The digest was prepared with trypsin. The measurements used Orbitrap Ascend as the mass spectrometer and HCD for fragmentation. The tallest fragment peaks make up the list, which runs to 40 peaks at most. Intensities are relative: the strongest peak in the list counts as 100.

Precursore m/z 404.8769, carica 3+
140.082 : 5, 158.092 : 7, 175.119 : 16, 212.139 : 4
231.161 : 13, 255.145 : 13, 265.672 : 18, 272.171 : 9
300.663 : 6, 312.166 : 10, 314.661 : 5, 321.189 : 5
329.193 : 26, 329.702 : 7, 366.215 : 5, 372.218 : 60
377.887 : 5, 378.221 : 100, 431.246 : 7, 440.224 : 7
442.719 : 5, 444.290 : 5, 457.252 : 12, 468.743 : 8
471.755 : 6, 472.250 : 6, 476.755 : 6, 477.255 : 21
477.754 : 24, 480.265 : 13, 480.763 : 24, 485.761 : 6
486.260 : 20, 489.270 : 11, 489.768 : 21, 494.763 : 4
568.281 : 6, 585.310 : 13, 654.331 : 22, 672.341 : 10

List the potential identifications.
1) [TMTpro]-RS[Phospho]QQGPR [firm, 99%]

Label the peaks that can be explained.
158.092 is y1-17, 175.119 is y1, 231.161 is b1^2+, 255.145 is y2-17, 265.672 is b2-98^2+, 272.171 is y2, 312.166 is y3-17, 314.661 is b2^2+, 329.193 is y3, 329.702 is b3-98^2+, 372.218 is precursor-98^3+, 440.224 is y4-17, 442.719 is b4^2+, 457.252 is y4, 568.281 is y5-17, 585.310 is y5, 654.331 is y6-98

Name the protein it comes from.
Eukaryotic translation initiation factor 4 gamma 1 (EIF4G1, Q04637), residues 703 to 709.

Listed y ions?
y1, y2, y3, y4 and y5.

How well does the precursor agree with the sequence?
theoretical_mz=404.8772; error=-0.7 ppm.